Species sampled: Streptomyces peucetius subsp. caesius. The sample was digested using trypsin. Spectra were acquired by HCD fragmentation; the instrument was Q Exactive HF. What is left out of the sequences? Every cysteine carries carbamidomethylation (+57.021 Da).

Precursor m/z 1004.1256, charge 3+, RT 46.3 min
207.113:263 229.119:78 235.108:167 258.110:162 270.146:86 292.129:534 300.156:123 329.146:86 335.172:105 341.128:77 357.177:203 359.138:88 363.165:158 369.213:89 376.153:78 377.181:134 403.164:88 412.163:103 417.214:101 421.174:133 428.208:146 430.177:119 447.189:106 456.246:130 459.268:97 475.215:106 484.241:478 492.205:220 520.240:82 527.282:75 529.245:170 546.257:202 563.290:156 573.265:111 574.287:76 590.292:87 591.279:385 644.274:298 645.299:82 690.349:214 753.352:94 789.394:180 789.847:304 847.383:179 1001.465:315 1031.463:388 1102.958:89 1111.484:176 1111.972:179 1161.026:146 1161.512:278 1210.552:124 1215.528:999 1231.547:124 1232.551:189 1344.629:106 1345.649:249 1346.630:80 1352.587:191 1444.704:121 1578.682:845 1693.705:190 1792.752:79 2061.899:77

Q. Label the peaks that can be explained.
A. 377.181: y3 | 590.292: y5 | 753.352: y6 | 1215.528: y10 | 1352.587: y11 | 1578.682: y13 | 789.847: y13^2+ | 1693.705: y14 | 1792.752: y15 | 2061.899: y18 | 1031.463: y18^2+ | 1111.484: y19^2+ | 1161.026: y20^2+ | 1210.552: y21^2+ | 235.108: b2 | 292.129: b3 | 363.165: b4 | 492.205: b5 | 591.279: b6 | 690.349: b7 | 1102.958: y19-17^2+ | 573.265: b6-18 | 207.113: a2 | 335.172: a4 | 229.119: internal EV | 258.110: internal GAE | 270.146: internal PTA | 300.156: internal AEV | 341.128: internal CPT-18 | 357.177: internal GAEV | 359.138: internal CPT | 369.213: internal PTAV | 421.174: internal YGAE | 430.177: internal CPTA | 484.241: internal PTAVD

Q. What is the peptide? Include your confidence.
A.
  AYGAEVVVCPTAVDPEHPDSYYNVSDR | secure, 99%

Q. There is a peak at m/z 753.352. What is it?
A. m/z 753.352 is assigned as y6, that is, the last 6 residues (YNVSDR), charge 1+.

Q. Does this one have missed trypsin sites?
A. There are none.

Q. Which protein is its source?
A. Cystathionine beta-synthase (OGH68_14155, A0ABY6I955), residues 108 to 134.

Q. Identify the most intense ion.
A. For m/z 1215.528, the assignment is y10: the last 10 residues (PDSYYNVSDR), charge 1+.